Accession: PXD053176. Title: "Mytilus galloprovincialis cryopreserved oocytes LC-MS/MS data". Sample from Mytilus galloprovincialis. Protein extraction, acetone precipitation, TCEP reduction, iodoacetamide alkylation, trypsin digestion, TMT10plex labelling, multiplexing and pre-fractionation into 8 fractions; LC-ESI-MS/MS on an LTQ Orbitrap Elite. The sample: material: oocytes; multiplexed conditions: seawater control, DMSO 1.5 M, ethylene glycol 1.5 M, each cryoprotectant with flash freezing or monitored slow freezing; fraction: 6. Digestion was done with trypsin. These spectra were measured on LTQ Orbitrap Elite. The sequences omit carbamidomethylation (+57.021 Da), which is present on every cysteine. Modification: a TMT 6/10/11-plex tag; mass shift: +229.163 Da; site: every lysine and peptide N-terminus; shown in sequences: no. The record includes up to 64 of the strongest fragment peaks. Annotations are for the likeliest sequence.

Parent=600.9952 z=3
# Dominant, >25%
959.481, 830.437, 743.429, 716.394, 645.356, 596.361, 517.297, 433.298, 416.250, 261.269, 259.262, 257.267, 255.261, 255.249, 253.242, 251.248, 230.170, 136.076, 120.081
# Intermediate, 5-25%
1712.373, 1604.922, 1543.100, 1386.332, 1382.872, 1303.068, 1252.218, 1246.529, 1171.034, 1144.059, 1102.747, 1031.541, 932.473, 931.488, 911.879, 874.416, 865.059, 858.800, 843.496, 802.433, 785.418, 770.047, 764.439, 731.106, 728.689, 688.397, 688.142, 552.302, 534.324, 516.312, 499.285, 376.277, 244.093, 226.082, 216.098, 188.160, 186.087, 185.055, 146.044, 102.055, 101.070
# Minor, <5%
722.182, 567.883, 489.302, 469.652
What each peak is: y2 = 433.298, y3 = 596.361, b5 = 830.437, b3 = 645.356, b4 = 716.394, imm. F = 120.081, y4 = 743.429, cleaved tag = 230.170, b6 = 959.481, imm. Y = 136.076, b1 = 416.250, b2 = 517.297, y1 = 376.277, a6 = 931.488, b2-H2O = 499.285, imm. E = 102.055, NE internal = 244.093, AN internal = 186.087, NE-H2O internal = 226.082, imm. Q = 101.070, NE-CO internal = 216.098, a4 = 688.397, a2 = 489.302
Putative peptide: WTQANEVFYGK (very high)
Modified residues: only the fixed ones
Cleavages seen: 10 of 10
Precursor neutral mass: 1799.964 Da
Order not fixed by the main ion series: none